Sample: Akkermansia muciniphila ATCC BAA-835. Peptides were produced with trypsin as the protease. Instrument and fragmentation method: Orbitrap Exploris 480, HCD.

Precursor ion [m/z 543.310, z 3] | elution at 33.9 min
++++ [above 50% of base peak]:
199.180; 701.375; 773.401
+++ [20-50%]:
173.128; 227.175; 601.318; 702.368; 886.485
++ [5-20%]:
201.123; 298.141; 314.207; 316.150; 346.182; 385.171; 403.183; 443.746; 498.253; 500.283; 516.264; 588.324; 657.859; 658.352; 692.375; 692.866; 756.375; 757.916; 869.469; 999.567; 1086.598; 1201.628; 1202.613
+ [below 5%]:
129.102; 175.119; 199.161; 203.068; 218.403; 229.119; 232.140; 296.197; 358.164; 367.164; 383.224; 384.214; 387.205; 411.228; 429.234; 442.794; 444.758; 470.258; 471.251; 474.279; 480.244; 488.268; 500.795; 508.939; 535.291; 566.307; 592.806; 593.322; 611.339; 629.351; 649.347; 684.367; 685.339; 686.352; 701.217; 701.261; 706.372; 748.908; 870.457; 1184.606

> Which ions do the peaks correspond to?
- y1, 175.119
- y2, 232.140
- y3, 346.182
- y4, 474.279
- y5, 588.324
- y6, 702.368
- y7, 773.401
- y7 2+, 387.205
- y8, 886.485
- y8 2+, 443.746
- y9, 999.567
- y9 2+, 500.283
- y10, 1086.598
- y11, 1201.628
- y11 2+, 601.318
- y12 2+, 657.859
- y13 2+, 701.375
- y14 2+, 757.916
- b2, 227.175
- b3, 314.207
- b6, 629.351
- y6-NH3, 685.339
- y7-NH3, 756.375
- y10-NH3 2+, 535.291
- y11-NH3, 1184.606
- y11-NH3 2+, 592.806
- y12-NH3 2+, 649.347
- y13-H2O 2+, 692.375
- y13-NH3 2+, 692.866
- y14-H2O 2+, 748.908
- b3-H2O, 296.197
- b6-H2O, 611.339
- a2, 199.180
- int. IS-CO, 173.128
- int. IS, 201.123
- int. DS, 203.068
- int. LD, 229.119
- int. SLD-H2O, 298.141
- int. SLD, 316.150
- int. SLDS, 403.183
- int. ISLD, 429.234

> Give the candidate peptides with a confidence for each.
LISLDSLLANNKNGR
Match confidence: near certain

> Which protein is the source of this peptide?
Verru_Chthon cassette protein A (Amuc_0172, B2ULX2), residues 282 to 296.